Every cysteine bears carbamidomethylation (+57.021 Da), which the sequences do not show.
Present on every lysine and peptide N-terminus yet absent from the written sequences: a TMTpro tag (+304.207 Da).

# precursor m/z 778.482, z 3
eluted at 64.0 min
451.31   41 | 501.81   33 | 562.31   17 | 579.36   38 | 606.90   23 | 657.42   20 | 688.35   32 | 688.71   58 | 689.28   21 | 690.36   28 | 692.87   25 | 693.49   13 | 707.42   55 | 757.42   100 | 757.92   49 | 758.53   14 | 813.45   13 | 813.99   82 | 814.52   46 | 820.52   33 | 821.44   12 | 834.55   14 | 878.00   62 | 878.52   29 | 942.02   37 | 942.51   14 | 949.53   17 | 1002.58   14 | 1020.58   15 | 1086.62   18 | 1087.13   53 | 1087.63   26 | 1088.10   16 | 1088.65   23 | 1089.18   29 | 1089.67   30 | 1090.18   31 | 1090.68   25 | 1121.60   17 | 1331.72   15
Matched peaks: 451.31 = y1, 579.36 = y2, 707.42 = y3, 820.52 = y4, 949.53 = y5, 1020.58 = y6, 1121.60 = y7, 1331.72 = y9, 834.55 = b2, 1002.58 = b4, 606.90 = b6^2+, 757.42 = b9^2+, 813.99 = b10^2+, 878.00 = b11^2+, 942.02 = b12^2+, 562.31 = y2-17, 690.36 = y3-17, 501.81 = b4^2+ or y6-18^2+, 657.42 = b7^2+ or y9-18^2+, 692.87 = b8^2+ or y10-18^2+, 821.44 = y4 M+1
Suggested sequence: PKPAPLTAEIQQK, 99%
Chemical formula: C88[13C]21H184N20[15N]6O28; Explained intensity: 56%; Bond coverage: 9 of 12; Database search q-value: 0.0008; Neutral mass: 2332.424 Da

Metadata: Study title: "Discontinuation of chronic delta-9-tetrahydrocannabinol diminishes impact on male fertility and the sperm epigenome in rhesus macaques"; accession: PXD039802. organism=Macaca mulatta. Experimental condition: run type: fraction series; material: seminal fluid; mixed conditions: pre-THC, moderate THC, heavy THC and post-discontinuation samples plus pooled reference. Protein cleavage by trypsin. These spectra were measured on Orbitrap Fusion. The fragment scans are low resolution (about ±0.5 m/z).